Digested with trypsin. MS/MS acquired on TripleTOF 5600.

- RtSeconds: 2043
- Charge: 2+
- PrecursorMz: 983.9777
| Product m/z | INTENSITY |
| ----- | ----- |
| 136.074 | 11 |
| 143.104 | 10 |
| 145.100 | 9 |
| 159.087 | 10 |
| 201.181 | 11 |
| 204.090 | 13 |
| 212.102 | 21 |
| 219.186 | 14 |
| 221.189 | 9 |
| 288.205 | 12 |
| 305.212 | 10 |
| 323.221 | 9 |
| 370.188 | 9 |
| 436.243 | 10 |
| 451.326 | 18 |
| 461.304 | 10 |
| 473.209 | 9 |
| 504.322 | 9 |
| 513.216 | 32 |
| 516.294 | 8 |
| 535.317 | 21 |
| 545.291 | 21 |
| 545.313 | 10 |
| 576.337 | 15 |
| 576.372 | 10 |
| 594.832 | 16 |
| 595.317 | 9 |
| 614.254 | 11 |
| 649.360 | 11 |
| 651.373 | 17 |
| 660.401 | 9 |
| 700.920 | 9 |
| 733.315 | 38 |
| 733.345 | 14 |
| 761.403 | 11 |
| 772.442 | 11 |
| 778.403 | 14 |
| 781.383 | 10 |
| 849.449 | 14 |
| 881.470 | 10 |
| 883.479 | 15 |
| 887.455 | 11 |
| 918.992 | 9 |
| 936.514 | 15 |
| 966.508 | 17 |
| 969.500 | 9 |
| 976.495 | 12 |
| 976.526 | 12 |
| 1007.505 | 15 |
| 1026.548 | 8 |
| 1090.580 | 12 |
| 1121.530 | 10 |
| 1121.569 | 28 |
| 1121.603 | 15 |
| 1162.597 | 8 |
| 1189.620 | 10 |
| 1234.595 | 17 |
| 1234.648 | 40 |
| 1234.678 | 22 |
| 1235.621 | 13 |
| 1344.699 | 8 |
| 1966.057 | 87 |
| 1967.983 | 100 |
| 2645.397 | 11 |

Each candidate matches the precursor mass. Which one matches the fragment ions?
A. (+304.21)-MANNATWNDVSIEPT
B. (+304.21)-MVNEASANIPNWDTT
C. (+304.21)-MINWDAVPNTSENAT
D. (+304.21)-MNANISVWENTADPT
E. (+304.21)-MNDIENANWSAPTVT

(+304.21)-MVNEASANIPNWDTT (B). Matched b and y ions per candidate: 0 for A, 8 for B, 1 for C, 0 for D and 1 for E.

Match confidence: 0.99
Assigned peaks:
733.32,y6
535.32,b2
649.36,b3
778.40,b4
849.45,b5
1007.51,b7
1121.57,b8
1234.65,b9
305.21,intact tag